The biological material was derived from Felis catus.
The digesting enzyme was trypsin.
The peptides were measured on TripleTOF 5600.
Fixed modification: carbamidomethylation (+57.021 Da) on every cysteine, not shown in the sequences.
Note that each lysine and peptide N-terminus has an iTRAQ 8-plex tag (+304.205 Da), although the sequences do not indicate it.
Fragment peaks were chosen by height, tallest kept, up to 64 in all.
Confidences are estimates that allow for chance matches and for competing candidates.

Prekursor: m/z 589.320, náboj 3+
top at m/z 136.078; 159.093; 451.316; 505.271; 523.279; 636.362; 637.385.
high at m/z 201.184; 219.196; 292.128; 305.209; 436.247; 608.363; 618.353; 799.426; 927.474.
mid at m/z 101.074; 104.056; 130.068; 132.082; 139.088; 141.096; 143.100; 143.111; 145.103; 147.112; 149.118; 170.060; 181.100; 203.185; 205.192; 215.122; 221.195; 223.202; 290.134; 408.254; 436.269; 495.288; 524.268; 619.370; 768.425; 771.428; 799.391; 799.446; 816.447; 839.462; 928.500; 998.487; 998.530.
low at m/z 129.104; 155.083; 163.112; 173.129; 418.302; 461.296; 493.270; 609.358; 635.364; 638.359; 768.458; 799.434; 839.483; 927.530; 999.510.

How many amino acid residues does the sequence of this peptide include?
Residue count: 9.

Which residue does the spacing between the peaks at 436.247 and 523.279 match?
The gap comes to 87.032. The residue that fits is serine (S), residue mass 87.032.

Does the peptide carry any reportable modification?
Modifications to report: none.

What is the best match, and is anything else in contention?
MSIYQAMWK
Probability correct: 99%

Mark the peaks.
451.316,y1
637.385,y2
768.425,y3
839.483,y4
436.247,b1
523.279,b2
636.362,b3
799.434,b4
927.474,b5
998.530,b6
505.271,b2-H2O
618.353,b3-H2O
408.254,a1
495.288,a2
608.363,a3
771.428,a4
292.128,int(YQ)
104.056,immonium M
136.078,immonium Y
159.093,immonium W
305.209,cleaved tag